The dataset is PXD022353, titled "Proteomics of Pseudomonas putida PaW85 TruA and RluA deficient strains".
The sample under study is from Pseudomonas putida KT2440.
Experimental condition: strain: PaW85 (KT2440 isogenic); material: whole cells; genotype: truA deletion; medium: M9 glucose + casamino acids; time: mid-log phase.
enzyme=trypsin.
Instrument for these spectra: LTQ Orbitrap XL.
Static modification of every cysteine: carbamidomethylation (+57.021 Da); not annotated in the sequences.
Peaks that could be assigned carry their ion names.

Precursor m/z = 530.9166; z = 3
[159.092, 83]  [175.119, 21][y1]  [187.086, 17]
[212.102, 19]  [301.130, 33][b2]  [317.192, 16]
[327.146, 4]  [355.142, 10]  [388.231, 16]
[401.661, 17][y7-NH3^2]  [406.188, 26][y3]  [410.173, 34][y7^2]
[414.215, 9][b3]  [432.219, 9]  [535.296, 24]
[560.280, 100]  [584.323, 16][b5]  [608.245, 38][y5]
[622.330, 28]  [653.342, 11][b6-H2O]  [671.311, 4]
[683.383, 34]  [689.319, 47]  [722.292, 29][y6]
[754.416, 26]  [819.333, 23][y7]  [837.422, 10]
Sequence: YHLGLSTPNSDACR [99%]
Calculated monoisotopic mass: 1589.7256 Da
Backbone bonds with an ion: 8 of 13
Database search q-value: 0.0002
Protein match: Aspartyl/asparaginy/proline hydroxylase domain-containing protein (PP_4570, Q88E96)
Position in protein: 171-184
Looks chimeric with: RLLENGANTSFVNR [z=3] - y3 = 388.23; y4 = 535.30; y5 = 622.33; b6 = 683.38; y7 = 837.42